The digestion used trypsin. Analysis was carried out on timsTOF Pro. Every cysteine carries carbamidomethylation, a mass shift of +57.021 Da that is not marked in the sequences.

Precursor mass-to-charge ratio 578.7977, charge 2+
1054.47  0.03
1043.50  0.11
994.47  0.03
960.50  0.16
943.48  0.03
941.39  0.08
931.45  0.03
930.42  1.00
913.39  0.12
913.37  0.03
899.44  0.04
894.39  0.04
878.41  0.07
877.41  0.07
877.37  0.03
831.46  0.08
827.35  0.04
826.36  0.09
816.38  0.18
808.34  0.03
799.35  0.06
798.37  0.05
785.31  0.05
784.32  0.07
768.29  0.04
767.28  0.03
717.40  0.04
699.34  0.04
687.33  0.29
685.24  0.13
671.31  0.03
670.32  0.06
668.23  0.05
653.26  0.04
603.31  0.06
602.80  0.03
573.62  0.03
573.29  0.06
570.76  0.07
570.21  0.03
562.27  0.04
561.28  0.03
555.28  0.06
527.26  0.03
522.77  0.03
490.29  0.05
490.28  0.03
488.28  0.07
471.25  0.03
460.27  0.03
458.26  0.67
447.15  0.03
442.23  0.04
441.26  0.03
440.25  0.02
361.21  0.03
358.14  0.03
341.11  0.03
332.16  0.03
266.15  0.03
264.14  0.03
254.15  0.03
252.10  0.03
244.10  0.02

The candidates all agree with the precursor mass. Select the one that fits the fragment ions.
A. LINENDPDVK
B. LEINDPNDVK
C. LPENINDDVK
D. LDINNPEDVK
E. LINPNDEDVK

Answer: A
Totals of matched b and y ions: 8 for A, 3 for B, 2 for C, 2 for D and 4 for E.

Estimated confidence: 99%
Assigned peaks: 361.21 = y3 +DVK; 458.26 = y4 +P; 573.29 = y5 +D; 687.33 = y6 +N; 816.38 = y7 +E; 930.42 = y8 +N; 1043.50 = y9 +I; 699.34 = b6; 440.25 = y4-H2O; 555.28 = y5-H2O; 798.37 = y7-H2O; 799.35 = y7-NH3; 913.39 = y8-NH3; 894.39 = b8-NH3; 358.14 = int. NEN